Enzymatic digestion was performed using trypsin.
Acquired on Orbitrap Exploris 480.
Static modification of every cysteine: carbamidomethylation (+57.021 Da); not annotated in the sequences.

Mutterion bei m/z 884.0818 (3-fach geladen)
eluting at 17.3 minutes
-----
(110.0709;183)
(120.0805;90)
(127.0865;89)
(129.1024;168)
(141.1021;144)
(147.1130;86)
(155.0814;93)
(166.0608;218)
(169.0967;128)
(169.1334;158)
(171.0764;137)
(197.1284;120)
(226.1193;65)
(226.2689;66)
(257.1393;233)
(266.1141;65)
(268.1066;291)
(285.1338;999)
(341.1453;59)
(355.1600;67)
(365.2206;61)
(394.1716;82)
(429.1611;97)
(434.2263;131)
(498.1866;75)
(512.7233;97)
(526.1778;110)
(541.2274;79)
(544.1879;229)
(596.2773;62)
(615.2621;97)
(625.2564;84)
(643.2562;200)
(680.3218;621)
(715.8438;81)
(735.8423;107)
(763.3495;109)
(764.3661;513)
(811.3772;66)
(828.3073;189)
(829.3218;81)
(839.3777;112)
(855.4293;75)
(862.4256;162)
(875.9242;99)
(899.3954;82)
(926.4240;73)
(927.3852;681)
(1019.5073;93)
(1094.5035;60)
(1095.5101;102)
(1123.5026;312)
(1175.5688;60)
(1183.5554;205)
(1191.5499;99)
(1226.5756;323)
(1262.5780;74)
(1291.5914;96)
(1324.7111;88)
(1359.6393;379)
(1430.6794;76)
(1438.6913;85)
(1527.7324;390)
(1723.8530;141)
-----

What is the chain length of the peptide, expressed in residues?
It has 25 residues.

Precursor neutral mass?
2649.224 Da, calculated as (m/z − 1.00728) × 3.

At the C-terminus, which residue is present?
K, that is, lysine.

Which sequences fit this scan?
- FHPDTDDVPVPAPAGDQKDVDASEK [almost certain]

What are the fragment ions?
285.1338 b2, 927.3852 b8, 680.3218 y13^2+, 764.3661 y15^2+, 1527.7324 y15, 1359.6393 y13, 1123.5026 b10, 257.1393 a2, 544.1879 int(PDTDD), 1183.5554 y23^2+, 643.2562 int(PDTDDV), 828.3073 b7, 110.0709 H immonium, 129.1024 y1-H2O, 862.4256 y17^2+, 169.1334 int(VP-CO), 141.1021 int(PA-CO), 1723.8530 y17, 434.2263 y4, 169.0967 int(PA), 197.1284 int(VP), 763.3495 y7, 1095.5101 a10, 1191.5499 y11, 512.7233 b9^2+, 429.1611 int(PDTD), 1291.5914 b12, 1019.5073 y9, 120.0805 F immonium, 147.1130 y1, 899.3954 a8, 715.8438 y14^2+, 1430.6794 y14, 1262.5780 y12, 226.1193 int(PAG), 596.2773 y11^2+, 365.2206 int(PVPA), 341.1453 int(PAGD)

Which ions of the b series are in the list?
b2, b7, b8, b9, b10 and b12.